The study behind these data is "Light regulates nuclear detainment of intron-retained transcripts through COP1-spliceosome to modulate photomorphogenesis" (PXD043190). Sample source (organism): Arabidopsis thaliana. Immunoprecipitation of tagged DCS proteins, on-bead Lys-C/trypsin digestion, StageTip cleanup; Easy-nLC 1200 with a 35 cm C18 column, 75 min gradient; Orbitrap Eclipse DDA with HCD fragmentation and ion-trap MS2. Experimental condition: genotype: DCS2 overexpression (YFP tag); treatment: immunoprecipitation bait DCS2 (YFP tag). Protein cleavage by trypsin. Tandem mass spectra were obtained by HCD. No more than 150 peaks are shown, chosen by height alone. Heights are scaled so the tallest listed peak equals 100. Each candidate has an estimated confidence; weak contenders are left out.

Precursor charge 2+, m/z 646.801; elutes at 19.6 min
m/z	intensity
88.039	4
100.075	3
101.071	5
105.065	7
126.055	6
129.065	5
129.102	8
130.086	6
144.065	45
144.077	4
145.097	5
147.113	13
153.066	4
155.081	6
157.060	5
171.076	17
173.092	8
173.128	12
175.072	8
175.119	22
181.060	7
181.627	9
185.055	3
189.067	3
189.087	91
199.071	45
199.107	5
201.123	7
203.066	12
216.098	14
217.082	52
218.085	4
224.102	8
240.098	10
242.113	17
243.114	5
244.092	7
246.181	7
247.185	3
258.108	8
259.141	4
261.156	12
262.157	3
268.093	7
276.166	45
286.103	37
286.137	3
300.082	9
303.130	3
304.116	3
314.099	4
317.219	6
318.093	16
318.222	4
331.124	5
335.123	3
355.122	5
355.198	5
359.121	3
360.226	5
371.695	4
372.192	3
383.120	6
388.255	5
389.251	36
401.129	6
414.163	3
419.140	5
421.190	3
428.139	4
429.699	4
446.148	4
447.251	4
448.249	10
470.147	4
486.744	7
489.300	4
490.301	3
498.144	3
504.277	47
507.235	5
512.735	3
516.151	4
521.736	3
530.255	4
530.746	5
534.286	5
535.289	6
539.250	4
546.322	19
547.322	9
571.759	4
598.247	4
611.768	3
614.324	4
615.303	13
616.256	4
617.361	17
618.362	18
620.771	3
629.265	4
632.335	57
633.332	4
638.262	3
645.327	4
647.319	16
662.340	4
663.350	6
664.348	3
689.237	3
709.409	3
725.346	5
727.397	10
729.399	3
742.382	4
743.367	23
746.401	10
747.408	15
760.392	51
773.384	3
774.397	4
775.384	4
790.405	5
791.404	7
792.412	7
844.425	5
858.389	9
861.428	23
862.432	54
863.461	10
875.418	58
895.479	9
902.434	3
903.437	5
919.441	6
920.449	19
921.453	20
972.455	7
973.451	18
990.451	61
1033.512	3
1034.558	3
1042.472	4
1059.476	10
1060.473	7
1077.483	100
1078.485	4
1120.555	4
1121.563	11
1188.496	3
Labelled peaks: 147.113: y1 +K; 246.181: y2 +V; 317.219: y3 +A; 388.255: y4 +A; 489.300: y5 +T; 546.322: y6 +G; 617.361: y7 +A; 746.401: y8 +E; 861.428: y9 +D; 217.082: b2 +DT; 304.116: b3 +S; 129.102: y1-H2O; 130.086: y1-NH3; 972.455: y10-NH3; 530.255: y11-NH3^2; 199.071: b2-H2O; 286.103: b3-H2O; 414.163: b4-H2O; 88.039: a1; 189.087: a2; 240.098: int. EAG-H2O; 258.108: int. EAG; 331.124: int. SQD; 101.071: Q immonium; 218.085: b2 isotope; 547.322: y6 isotope
Top candidate: DTSQDEAGTAAVK
ID confidence: 99%
Modifications: none; Formula: C51H85N15O24; Monoisotopic mass: 1291.5892 Da; Matched intensity: 24%